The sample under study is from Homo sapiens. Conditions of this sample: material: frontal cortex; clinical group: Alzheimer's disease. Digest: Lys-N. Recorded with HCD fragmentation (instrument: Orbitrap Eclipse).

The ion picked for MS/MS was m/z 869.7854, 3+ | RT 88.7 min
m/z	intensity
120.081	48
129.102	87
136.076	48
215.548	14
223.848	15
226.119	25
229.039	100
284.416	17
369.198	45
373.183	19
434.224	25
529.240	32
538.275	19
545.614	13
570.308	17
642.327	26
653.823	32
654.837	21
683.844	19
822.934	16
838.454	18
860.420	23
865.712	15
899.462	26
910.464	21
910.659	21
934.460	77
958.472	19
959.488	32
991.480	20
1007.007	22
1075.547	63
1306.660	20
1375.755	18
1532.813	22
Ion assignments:
mz,ion
934.46,b9
1075.55,y10
120.08,imm F
136.08,imm Y
529.24,internal PSC[Carbamidomethyl]IA
653.82,b12^2
642.33,internal PSC[Carbamidomethyl]IAI
434.22,y4
1532.81,b14
538.28,y10^2
Top candidate: KLGYAGNTEPQFIIPSC[Carbamidomethyl]IAIKESA
ID confidence: 60%